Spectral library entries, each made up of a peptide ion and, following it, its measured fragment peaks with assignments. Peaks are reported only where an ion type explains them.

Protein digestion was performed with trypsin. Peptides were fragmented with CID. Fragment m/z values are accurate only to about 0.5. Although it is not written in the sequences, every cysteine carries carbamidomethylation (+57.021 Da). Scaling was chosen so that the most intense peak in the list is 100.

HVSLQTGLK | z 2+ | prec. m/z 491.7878
<peaks>
• 209.10 / 29 = a2+
• 236.99 / 43 = b2+
• 482.83 / 37 = precursor-H2O++
• 659.17 / 6 = y6+
• 723.10 / 2 = b7+
• 728.26 / 2 = y7-H2O+
• 746.21 / 100 = y7+
• 747.17 / 47 = y7+ M+1
• 836.19 / 6 = b8+
• 837.09 / 4 = b8+ M+1
• 845.21 / 17 = y8+
• 846.16 / 10 = y8+ M+1
</peaks>
How sure: 0.95

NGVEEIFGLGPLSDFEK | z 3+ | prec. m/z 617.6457
<peaks>
• 418.19 / 79 = y7++
• 446.79 / 37 = y8++
• 471.04 / 11 = b9-H2O++
• 480.26 / 38 = b9++
• 508.77 / 100 = b10++
• 512.02 / 12 = b5-NH3+
• 531.75 / 12 = y10++
• 538.07 / 14 = y4+
• 605.36 / 15 = y11++
• 625.07 / 12 = y5+
• 642.16 / 11 = b6+
• 657.33 / 15 = b13++
• 789.04 / 5 = b7+
• 791.23 / 12 = y14++
• 829.12 / 7 = b8-NH3+
• 835.16 / 50 = y7+
• 836.11 / 34 = y7+ M+1
• 846.12 / 17 = b8+
• 892.16 / 28 = y8+
• 893.05 / 14 = y8+ M+1
• 959.20 / 17 = b9+
• 960.22 / 12 = b9+ M+1
• 1016.26 / 15 = b10+
• 1017.18 / 12 = b10+ M+1
</peaks>
How sure: 0.99